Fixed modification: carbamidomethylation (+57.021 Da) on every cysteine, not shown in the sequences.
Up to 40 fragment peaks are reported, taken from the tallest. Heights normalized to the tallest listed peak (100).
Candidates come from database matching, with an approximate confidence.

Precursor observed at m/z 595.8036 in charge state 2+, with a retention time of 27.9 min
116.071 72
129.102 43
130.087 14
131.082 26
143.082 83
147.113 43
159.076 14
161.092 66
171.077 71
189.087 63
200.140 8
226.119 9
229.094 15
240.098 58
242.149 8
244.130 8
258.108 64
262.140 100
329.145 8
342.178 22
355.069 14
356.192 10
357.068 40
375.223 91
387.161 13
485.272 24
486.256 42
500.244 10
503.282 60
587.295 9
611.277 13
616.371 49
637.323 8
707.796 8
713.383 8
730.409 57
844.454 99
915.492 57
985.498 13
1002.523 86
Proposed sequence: STSANNIQIDK (prob. 99%)
Modifications: none | Monoisotopic mass: 1189.5939 Da | Error: -1.0 ppm | Cleavages seen: 9 of 10 | Neutral mass: 1189.593 Da | Order not fixed by the main ion series: S1-T2
Identified fragments: 262.140 is y2, 844.454 is y7, 375.223 is y3, 1002.523 is y9, 171.077 is b2-H2O, 161.092 is a2, 258.108 is b3-H2O, 189.087 is b2, 503.282 is y4, 915.492 is y8, 730.409 is y6, 616.371 is y5, 129.102 is y1-H2O, 147.113 is y1, 486.256 is y4-NH3, 131.082 is int. SA-CO, 485.272 is y4-H2O, 342.178 is int. NNI, 229.094 is int. NN, 130.087 is y1-NH3, 159.076 is int. SA, 387.161 is int. SANN, 985.498 is y9-NH3, 356.192 is int. NIQ, 587.295 is parent-NH3++, 242.149 is int. IQ, 244.130 is y2-H2O, 329.145 is b4-H2O, 713.383 is y6-NH3

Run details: Sample origin: Homo sapiens. The technique used to fragment the peptides was HCD.